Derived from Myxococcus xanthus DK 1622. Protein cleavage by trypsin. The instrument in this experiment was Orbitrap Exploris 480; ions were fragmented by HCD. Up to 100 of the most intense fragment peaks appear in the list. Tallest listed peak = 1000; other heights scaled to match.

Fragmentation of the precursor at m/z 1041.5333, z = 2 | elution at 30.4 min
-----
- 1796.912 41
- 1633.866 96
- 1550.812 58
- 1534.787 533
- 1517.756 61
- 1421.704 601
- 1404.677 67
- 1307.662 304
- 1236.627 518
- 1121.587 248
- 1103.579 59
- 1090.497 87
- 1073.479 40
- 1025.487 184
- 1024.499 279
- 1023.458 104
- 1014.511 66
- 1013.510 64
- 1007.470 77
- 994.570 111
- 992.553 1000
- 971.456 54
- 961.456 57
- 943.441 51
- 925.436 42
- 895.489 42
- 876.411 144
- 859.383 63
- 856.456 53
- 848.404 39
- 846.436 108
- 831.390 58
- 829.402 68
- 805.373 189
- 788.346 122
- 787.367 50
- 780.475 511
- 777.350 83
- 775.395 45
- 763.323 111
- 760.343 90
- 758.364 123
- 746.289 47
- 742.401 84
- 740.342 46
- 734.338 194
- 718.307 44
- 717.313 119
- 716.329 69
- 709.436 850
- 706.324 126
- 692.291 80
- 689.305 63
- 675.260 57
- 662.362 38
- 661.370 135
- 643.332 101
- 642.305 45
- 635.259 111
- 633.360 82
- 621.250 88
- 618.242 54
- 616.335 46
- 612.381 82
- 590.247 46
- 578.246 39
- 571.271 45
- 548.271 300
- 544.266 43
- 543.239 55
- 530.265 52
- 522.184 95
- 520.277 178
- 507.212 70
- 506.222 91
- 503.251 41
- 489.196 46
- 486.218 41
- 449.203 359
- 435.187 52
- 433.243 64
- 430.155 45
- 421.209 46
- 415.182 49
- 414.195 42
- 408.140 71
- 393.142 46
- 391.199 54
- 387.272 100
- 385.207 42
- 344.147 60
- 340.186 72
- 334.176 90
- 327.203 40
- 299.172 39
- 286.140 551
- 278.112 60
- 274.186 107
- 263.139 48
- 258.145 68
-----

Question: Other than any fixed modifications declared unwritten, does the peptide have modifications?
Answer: Yes, it is modified: deamidation on N1.

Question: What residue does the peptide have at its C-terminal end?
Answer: That is arginine (R).

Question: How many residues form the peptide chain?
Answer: 19 residues long.

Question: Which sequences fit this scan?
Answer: N(+0.98)GIYVLNADEPDAPPQIVR (confidence 98%)

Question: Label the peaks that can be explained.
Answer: 274.186 y2, 387.272 y3, 612.381 y5, 709.436 y6, 780.475 y7, 895.489 y8, 992.553 y9, 1121.587 y10, 1236.627 y11, 1307.662 y12, 1421.704 y13, 1534.787 y14, 1633.866 y15, 1796.912 y16, 286.140 b3, 449.203 b4, 548.271 b5, 775.395 b7, 846.436 b8, 961.456 b9, 1090.497 b10, 1103.579 y10-H2O, 1404.677 y13-NH3, 1517.756 y14-NH3, 530.265 b5-H2O, 758.364 b7-NH3, 829.402 b8-NH3, 943.441 b9-H2O, 1073.479 b10-NH3, 258.145 a3, 421.209 a4, 520.277 a5, 263.139 internal YV, 299.172 internal LNA, 327.203 internal VLN, 334.176 internal GIY, 414.195 internal LNAD, 430.155 internal NADE, 433.243 internal GIYV